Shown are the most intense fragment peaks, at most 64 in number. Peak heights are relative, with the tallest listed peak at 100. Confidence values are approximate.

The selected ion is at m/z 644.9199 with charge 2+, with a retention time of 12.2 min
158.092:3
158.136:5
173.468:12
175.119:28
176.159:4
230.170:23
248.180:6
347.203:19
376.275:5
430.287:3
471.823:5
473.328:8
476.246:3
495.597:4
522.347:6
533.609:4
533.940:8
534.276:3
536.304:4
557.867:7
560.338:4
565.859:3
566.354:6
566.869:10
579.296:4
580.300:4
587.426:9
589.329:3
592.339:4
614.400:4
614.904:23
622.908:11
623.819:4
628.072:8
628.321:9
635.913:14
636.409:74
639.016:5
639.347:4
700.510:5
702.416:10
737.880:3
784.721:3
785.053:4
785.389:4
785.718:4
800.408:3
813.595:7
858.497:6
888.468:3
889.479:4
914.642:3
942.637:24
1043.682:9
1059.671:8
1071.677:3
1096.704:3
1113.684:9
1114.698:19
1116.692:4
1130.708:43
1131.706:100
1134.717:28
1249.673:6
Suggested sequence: (tmt)-K(tmt)LIETAR
Match probability: 99%
Formula: C52[13C]8H107N13[15N]2O15 | Theoretical neutral mass: 1287.8280 Da | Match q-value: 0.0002 | Organism: Chaetomium thermophilum
Peak labels: precursor-NH3 2+ (636.409); y1 (175.119); b4 (942.637); tag ion (230.170); y3 (347.203); precursor-H2O 2+ (635.913); y6 (702.416); b1 (587.426); b5 (1043.682); b3 (813.595); b6 2+ (557.867); b5 2+ (522.347); b4 2+ (471.823); b2 (700.510); a4 (914.642); y5 (589.329); y4 (476.246); y1-NH3 (158.092); b6-H2O (1096.704)

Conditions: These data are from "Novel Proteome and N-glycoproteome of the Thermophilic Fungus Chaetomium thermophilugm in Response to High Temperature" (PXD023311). Sample species: Thermochaetoides thermophila. The sample: strain: CGMCC 3.17990; material: mycelium; medium: CCM medium; time: 3 days growth; temperature: 30, 50 and 55 °C mixed in one TMT set; fraction: 3. Proteins were subjected to digestion with trypsin. Spectra were recorded on Q Exactive Plus using HCD fragmentation.